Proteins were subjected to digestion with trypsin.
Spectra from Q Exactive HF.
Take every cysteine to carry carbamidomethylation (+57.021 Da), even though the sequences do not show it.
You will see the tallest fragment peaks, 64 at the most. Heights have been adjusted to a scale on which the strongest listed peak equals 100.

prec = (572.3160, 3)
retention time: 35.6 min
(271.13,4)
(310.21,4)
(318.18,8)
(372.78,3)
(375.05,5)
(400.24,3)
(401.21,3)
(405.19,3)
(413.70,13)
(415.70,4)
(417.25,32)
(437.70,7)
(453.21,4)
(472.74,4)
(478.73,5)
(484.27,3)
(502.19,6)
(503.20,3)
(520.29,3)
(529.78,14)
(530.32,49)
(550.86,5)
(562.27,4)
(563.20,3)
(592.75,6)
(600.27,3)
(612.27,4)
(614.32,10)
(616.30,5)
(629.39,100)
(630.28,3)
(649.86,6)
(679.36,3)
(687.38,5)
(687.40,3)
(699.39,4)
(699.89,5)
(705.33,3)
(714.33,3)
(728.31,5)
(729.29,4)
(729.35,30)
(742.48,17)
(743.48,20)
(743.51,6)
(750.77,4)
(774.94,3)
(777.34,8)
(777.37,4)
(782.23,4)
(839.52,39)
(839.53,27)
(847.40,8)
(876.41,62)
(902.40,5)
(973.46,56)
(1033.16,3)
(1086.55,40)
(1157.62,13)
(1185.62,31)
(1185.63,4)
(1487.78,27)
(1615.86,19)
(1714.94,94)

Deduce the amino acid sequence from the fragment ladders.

Precursor m/z 572.3160 at 3+ works out to 1713.926 Da neutral mass.

Reading from the C-terminal end, the y series starts at water plus a proton (19.018):
y? 318.18: +299.16 = tentatively L/I + W, order unknown
y? 417.25: +99.07 = V
y? 530.32: +113.07 = L/I
y? 629.39: +99.07 = V
y? 742.48: +113.09 = L/I
y? 839.53: +97.05 = P
y? 1487.78: +648.25 = a gap, left open
y? 1615.86: +128.08 = K
Gap between the last y ion and the whole peptide (MH+): 99.07 = V

b ions in order from the N-terminus, measured from a proton (1.007):
b? 614.32: +613.31 = a gap, left open
b? 729.35: +115.03 = D
b? 876.41: +147.06 = F
b? 973.46: +97.05 = P
b? 1086.55: +113.09 = L/I
b? 1185.63: +99.08 = V

From b 614.32, y 1487.78 and the neutral mass: 386.16 = a gap, left open

Combined: VK{386.16}DFPLVLV{299.16}. These steps give only the mass of each gap. Leu and Ile weigh the same, so both are written L.

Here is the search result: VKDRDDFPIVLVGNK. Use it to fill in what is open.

The gap of 386.16 is DRD, calculated 386.155.
The gap of 299.16 is GNK, calculated 299.159.
The peptide's calculated mass is 1713.941 Da.

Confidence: 0.99
Peak annotations: y3+ (318.18) | y4+ (417.25) | y5+ (530.32) | y6+ (629.39) | y7+ (742.48) | y8+ (839.53) | y13+ (1487.78) | y14+ (1615.86) | b5+ (614.32) | b6+ (729.35) | b7+ (876.41) | b8+ (973.46) | b9+ (1086.55) | b10+ (1185.63) | b11++ (649.86) | b12++ (699.39) | b8-NH3++ (478.73) | precursor+ (1714.94) | int. PIV (310.21) | int. DRDD (502.19) | b12++ 13C (699.89)